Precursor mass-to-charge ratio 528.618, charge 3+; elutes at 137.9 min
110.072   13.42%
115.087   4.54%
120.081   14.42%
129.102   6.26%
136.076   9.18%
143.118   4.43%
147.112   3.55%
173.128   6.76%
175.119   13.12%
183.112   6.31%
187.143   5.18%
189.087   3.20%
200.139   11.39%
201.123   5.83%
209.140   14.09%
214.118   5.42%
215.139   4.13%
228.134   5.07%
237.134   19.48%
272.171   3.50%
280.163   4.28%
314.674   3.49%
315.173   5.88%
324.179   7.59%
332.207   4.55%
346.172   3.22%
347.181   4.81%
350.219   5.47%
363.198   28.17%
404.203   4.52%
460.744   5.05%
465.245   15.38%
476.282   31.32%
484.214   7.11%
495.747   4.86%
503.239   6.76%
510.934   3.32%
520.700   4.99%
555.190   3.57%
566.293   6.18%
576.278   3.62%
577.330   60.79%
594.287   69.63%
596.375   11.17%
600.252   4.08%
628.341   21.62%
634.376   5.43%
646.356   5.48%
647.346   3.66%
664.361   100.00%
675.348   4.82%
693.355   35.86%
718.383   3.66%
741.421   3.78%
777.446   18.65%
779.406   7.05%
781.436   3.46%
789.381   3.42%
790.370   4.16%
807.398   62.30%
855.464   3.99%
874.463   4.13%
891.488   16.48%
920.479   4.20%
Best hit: HVLDEVNLSTLSTR - high, 99%
Modifications: none; Chemical formula: C67H114N20O24; Theoretical neutral mass: 1582.8315 Da; Matched intensity: 81%; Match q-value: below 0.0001; Residues whose order the peaks leave open: H1-V2, S12-T13
Peak assignments: imm. H (110.072) | int. LS-CO (173.128) | y1 (175.119) | int. LS-H2O (183.112) | int. TL-CO (187.143) | int. ST (189.087) | int. NL-CO (200.139) | int. LS (201.123) | a2 (209.140) | int. VN (214.118) | int. TL (215.139) | int. NL (228.134) | b2 (237.134) | y5-H2O(2+) (280.163) | b3-H2O (332.207) | y3-NH3 (346.172) | b6(2+) (347.181) | b3 (350.219) | y3 (363.198) | b7(2+) (404.203) | b8(2+) (460.744) | b4 (465.245) | y4 (476.282) | b9-NH3(2+) (495.747) | a5 (566.293) | b5-H2O (576.278) | y5 (577.330) | b5 (594.287) | y6-H2O (646.356) | y6 (664.361) | b6-H2O (675.348) | b6 (693.355) | y7 (777.446) | a7 (779.406) | b7-H2O (789.381) | b7-NH3 (790.370) | b7 (807.398) | y8-NH3 (874.463) | y8 (891.488) | b8 (920.479)

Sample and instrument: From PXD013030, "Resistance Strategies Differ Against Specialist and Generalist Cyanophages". Sample conditions: organism: Synechococcus; treatment: cyanophage infection. The digesting enzyme was trypsin. MS2 spectra: HCD, acquired on Q Exactive.